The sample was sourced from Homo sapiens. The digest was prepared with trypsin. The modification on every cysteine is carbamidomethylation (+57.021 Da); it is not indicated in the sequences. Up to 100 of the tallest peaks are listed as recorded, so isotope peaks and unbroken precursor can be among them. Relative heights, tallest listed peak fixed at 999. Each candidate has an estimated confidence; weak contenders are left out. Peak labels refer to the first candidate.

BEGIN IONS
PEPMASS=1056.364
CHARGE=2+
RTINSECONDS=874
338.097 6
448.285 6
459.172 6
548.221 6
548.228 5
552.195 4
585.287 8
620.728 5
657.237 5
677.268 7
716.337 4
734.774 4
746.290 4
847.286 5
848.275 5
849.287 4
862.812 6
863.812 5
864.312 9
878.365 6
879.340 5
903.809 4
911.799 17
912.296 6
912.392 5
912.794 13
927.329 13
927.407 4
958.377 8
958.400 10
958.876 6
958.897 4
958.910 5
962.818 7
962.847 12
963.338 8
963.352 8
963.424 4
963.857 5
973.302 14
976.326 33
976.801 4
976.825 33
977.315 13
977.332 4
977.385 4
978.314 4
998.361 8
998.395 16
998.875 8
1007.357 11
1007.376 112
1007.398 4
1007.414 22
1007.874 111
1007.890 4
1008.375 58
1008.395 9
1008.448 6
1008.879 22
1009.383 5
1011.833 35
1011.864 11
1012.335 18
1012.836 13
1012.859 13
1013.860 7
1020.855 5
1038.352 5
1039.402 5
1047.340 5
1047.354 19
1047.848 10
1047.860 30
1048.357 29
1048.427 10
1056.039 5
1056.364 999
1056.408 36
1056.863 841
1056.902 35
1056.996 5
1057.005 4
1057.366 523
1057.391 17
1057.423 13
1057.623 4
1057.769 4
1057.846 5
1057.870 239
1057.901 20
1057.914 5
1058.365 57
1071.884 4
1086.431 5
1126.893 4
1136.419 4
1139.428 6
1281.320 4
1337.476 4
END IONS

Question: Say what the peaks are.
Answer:
EEEA internal 459.172
y5 548.221
b4 585.287
y6 677.268
y7-H3PO4 746.290
b12++ 847.286
b13-H3PO4++ 862.812
b6-NH3 864.312
b13++ 911.799
b13++ isotope 912.296
b7-H3PO4 912.392
b14-H3PO4++ 927.329
b15-H3PO4++ 962.847
b15-H3PO4++ isotope 963.352
b15-H3PO4++ 2nd isotope 963.857
y8 973.302
b14++ 976.326
b14++ isotope 976.825
b14++ 2nd isotope 977.332
precursor-H3PO4++ 1007.376
precursor-H3PO4++ isotope 1007.874
precursor-H3PO4++ 2nd isotope 1008.375
precursor-H3PO4++ 3rd isotope 1008.879
b15++ 1011.833
b15++ isotope 1012.335
b15++ 2nd isotope 1012.836
precursor-H2O++ 1047.354
precursor-H2O++ isotope 1047.848
precursor-NH3++ 1047.860
precursor-NH3++ isotope 1048.357
precursor++ 1056.364
precursor++ isotope 1056.863
b8 1139.428
b10-H3PO4 1337.476

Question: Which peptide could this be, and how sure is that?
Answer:
1. RQYHES[+79.9663]EEES[+79.9663]EEEEAA | confident, 99%

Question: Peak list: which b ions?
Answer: b4, b8, b12, b13, b14 and b15.

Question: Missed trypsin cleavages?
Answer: Missed after R1; count 1.

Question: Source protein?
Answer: Probable RNA-binding protein EIF1AD (EIF1AD, Q8N9N8), residues 150 to 165.

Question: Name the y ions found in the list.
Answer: y5, y6 and y8.